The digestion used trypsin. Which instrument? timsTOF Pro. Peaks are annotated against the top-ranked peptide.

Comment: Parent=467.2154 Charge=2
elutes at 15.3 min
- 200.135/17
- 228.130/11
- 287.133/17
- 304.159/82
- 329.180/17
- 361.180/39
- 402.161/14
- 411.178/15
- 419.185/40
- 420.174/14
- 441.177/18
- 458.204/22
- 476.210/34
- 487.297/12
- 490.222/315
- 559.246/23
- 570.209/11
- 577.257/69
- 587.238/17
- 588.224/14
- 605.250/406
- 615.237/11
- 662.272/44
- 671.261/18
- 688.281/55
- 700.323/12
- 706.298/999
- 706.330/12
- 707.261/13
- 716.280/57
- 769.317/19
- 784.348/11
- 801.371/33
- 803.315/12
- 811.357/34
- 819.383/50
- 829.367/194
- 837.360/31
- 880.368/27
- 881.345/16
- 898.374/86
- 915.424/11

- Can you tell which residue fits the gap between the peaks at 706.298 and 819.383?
  Difference 113.085, in line with leucine or isoleucine (L/I) (residue mass 113.084).

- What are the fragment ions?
  m/z 200.135: a2
m/z 228.130: b2
m/z 287.133: y2-NH3
m/z 304.159: y2
m/z 329.180: b3
m/z 402.161: y3-NH3
m/z 419.185: y3
m/z 458.204: p-H2O++
m/z 490.222: y4
m/z 587.238: y5-H2O
m/z 588.224: y5-NH3
m/z 605.250: y5
m/z 688.281: y6-H2O
m/z 706.298: y6
m/z 801.371: y7-H2O
m/z 819.383: y7

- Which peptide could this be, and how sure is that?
  1) NLTDADRE (confidence 99%)

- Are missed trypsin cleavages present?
  No cut occurred after R7, so the count is 1.

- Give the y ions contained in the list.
  y2, y3, y4, y5, y6 and y7.

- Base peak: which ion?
  Peak at m/z 706.298, assigned y6: the last 6 residues (TDADRE), charge 1+.